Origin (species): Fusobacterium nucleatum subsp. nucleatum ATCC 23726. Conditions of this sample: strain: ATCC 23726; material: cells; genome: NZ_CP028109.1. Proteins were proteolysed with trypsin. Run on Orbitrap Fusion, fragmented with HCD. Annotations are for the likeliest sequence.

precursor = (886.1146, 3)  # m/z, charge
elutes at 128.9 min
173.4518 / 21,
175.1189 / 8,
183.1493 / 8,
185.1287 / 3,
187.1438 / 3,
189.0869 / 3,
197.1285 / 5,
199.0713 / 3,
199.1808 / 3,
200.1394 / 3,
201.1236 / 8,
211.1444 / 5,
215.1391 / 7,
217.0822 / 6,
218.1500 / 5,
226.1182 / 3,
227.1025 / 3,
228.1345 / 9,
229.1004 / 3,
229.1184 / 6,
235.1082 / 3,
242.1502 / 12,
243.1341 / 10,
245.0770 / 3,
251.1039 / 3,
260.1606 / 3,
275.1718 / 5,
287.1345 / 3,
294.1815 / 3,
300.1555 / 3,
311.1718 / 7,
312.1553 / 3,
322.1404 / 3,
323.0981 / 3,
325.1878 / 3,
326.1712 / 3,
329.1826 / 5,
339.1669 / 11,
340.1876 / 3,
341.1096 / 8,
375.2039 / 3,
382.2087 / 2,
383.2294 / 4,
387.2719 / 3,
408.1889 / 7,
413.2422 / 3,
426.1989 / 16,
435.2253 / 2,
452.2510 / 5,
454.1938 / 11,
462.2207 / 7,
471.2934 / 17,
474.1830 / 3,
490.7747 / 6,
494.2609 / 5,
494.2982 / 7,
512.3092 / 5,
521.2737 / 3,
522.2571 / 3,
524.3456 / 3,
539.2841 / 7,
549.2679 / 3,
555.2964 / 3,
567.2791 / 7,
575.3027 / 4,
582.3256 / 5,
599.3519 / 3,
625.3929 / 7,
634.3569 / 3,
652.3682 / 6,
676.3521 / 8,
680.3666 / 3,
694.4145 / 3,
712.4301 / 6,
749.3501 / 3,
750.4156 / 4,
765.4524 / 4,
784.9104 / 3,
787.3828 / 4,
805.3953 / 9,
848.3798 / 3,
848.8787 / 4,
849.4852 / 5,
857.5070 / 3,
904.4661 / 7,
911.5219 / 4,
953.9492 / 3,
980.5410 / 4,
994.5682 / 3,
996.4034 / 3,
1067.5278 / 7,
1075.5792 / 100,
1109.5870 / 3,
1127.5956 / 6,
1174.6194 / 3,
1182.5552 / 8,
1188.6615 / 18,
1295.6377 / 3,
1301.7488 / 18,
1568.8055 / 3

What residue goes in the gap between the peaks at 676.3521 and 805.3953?
The difference is 129.0432, which corresponds to glutamate (E), residue mass 129.0426.

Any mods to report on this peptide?
No, none to report.

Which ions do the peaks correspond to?
y2-H2O = 200.1394; y2-NH3 = 201.1236; y2 = 218.1500; internal SAQ = 287.1345; b3-H2O = 294.1815; internal ALD = 300.1555; y3-H2O = 329.1826; b4 = 413.2422; y4 = 462.2207; b5-H2O = 494.2982; b5 = 512.3092; internal PITVI = 524.3456; y5 = 575.3027; b6 = 625.3929; y6 = 676.3521; b7-H2O = 694.4145; b7 = 712.4301; b8-H2O = 765.4524; y7-H2O = 787.3828; y7 = 805.3953; y8 = 904.4661; b9 = 911.5219; b10-H2O = 980.5410; y9 = 1067.5278; b11-H2O = 1109.5870; b11 = 1127.5956; y10 = 1182.5552; y11 = 1295.6377

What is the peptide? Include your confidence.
{"TPITVISAQSEYALDYVETIDEAK": "98%"}